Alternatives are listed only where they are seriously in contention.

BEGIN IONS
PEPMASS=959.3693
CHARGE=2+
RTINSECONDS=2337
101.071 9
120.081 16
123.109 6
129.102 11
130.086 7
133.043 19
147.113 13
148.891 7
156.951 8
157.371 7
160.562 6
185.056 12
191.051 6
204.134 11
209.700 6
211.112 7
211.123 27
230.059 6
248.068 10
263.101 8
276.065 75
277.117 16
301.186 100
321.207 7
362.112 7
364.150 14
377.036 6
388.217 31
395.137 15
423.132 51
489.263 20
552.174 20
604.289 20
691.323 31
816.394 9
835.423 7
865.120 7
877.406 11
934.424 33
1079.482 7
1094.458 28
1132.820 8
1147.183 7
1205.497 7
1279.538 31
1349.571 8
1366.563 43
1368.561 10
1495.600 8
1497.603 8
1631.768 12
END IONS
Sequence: C(cam)DFESGQC(cam)GWSDTSPGK (confidence 99%)
Mods: carbamidomethylation on C1 and carbamidomethylation on C8 | Chemical formula: C78H112N22O31S2 | Matched intensity: 77% | Cleavages seen: 14 of 16 | From protein: MAM and LDL-receptor class A domain-containing protein 2-like (LOC116297172, A0A6P8I808) | Protein positions: 5521-5537 | Residues the ladder does not order: C1-D2, G6-Q7
Matched peaks: imm(Q) 101.071; imm(F) 120.081; y1-H2O 129.102; y1-NH3 130.086; a1 133.043; y1 147.113; y2 204.134; a2 248.068; int(DF) 263.101; b2 276.065; int(FE) 277.117; y3 301.186; int(FES) 364.150; y4 388.217; a3 395.137; b3 423.132; y5 489.263; b4 552.174; y6 604.289; y7 691.323; y8 877.406; y9 934.424; y10 1094.458; y11-NH3 1205.497; y12 1279.538; y13 1366.563; y14 1495.600

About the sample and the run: The sample was prepared from Actinia fragacea. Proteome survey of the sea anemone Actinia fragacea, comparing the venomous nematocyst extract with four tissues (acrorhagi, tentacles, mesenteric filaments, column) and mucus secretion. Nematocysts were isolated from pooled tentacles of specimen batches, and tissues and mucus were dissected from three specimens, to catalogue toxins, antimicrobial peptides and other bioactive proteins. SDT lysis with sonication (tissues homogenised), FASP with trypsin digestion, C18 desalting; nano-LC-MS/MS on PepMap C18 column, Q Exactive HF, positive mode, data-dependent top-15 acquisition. The sample: material: nematocysts; extract: SDT buffer protein extract, trypsin digest. Digestion was done with trypsin. Instrument for these spectra: Q Exactive HF.